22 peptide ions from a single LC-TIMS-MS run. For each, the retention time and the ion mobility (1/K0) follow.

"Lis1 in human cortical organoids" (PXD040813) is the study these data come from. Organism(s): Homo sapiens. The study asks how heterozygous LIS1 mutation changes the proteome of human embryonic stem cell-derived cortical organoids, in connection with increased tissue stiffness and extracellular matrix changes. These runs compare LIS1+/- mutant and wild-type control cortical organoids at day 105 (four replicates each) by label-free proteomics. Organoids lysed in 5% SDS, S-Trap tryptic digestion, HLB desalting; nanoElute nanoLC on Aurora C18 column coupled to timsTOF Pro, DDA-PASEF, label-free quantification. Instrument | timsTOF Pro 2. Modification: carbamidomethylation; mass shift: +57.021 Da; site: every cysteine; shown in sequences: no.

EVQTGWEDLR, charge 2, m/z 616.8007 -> 1/K0 0.897, RT 39.7 min
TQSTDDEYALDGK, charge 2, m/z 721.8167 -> 1/K0 0.939, RT 21.1 min
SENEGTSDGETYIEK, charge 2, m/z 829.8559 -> 1/K0 0.980, RT 20.4 min
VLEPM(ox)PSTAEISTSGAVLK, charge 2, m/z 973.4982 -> 1/K0 1.142, RT 51.3 min
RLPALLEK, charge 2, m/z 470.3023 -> 1/K0 0.797, RT 18.5 min
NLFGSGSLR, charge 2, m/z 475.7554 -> 1/K0 0.780, RT 35.9 min
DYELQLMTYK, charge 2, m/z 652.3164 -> 1/K0 0.906, RT 57.3 min
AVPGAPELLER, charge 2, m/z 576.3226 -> 1/K0 0.855, RT 44.2 min
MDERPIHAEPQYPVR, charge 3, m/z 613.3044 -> 1/K0 0.846, RT 27.3 min
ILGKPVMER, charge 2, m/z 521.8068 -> 1/K0 0.914, RT 17.4 min
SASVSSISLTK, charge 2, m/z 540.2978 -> 1/K0 0.834, RT 28.0 min
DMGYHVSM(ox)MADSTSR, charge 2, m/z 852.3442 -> 1/K0 1.021, RT 29.2 min
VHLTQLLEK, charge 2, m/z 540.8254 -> 1/K0 0.866, RT 35.8 min
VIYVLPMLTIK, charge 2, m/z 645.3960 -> 1/K0 0.945, RT 79.4 min
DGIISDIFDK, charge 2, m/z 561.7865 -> 1/K0 0.838, RT 67.2 min
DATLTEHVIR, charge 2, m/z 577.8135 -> 1/K0 0.876, RT 25.6 min
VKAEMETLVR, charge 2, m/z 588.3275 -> 1/K0 0.884, RT 24.9 min
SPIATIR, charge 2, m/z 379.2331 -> 1/K0 0.735, RT 17.3 min
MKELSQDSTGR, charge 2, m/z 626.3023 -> 1/K0 0.886, RT 7.4 min
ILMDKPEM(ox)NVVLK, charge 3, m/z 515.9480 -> 1/K0 0.724, RT 38.5 min
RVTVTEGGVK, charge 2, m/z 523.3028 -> 1/K0 0.822, RT 8.2 min
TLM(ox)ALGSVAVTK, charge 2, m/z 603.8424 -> 1/K0 0.919, RT 39.8 min